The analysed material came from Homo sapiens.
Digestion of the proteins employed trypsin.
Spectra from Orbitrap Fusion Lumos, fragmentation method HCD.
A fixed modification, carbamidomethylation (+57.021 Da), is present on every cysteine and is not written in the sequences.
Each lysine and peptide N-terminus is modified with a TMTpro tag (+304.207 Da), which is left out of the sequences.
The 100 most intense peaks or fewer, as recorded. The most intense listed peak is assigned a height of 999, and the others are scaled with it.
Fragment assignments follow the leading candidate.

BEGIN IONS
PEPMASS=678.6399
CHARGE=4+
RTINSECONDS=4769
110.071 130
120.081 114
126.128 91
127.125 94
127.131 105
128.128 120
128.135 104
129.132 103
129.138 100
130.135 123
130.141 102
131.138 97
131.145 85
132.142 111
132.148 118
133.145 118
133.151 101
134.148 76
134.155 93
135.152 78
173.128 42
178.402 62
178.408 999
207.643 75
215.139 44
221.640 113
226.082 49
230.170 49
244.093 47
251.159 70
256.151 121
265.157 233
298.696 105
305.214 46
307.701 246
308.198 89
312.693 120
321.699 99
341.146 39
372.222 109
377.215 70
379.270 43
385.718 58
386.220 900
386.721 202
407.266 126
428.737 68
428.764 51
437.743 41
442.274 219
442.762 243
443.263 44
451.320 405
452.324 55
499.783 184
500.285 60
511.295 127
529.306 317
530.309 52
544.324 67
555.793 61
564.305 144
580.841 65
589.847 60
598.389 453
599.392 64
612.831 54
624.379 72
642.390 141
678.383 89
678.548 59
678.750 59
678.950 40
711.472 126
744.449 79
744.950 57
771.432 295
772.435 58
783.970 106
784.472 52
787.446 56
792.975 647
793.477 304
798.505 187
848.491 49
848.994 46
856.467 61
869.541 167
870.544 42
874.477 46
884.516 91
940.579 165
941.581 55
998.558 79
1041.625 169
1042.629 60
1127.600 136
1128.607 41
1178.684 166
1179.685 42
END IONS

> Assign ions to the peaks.
immonium H at 110.071, immonium F at 120.081, reporter at 126.128, reporter at 127.125, reporter at 127.131, reporter at 128.128, reporter at 128.135, reporter at 129.132, reporter at 129.138, reporter at 130.135, reporter at 130.141, reporter at 131.138, reporter at 131.145, reporter at 132.142, reporter at 132.148, reporter at 133.145, reporter at 133.151, reporter at 134.148, reporter at 134.155, reporter at 135.152, b1^2 at 221.640, int(NE-H2O) at 226.082, int(NE) at 244.093, b2-H2O^2 at 256.151, b2^2 at 265.157, cleaved tag at 305.214, int(PPL) at 308.198, b3-H2O^2 at 312.693, b3^2 at 321.699, int(NEP) at 341.146, b4-H2O^2 at 377.215, b4^2 at 386.220, b4^2 13C at 386.721, int(PPLV) at 407.266, b1 at 442.274, b5^2 at 442.762, b5^2 13C at 443.263, y1 at 451.320, y1 13C at 452.324, b6^2 at 499.783, b6^2 13C at 500.285, b2-H2O at 511.295, b2 at 529.306, b2 13C at 530.309, int(PPLVH) at 544.324, b7-NH3^2 at 555.793, b7^2 at 564.305, y8-H2O^2 at 580.841, y8^2 at 589.847, y2 at 598.389, y2 13C at 599.392, b8^2 at 612.831, b3-H2O at 624.379, b3 at 642.390, y3 at 711.472, y11^2 at 744.449, y11^2 13C at 744.950, b4 at 771.432, b4 13C at 772.435, y12-H2O^2 at 783.970, y12-H2O^2 13C at 784.472, y12^2 at 792.975, y12^2 13C at 793.477, y4 at 798.505, y13-H2O^2 at 848.491, y13-H2O^2 13C at 848.994, y5 at 869.541, y5 13C at 870.544, b5 at 884.516, y6 at 940.579, y6 13C at 941.581, b6 at 998.558, y7 at 1041.625, y7 13C at 1042.629, b7 at 1127.600, b7 13C at 1128.607, y8 at 1178.684, y8 13C at 1179.685

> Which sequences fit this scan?
  HSIELNEPPLVHTAASLFK (0.99)

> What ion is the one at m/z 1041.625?
The ion y7 gives the peak at m/z 1041.625; it corresponds to the last 7 residues (TAASLFK), charge 1+.

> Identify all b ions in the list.
b1, b2, b3, b4, b5, b6, b7 and b8.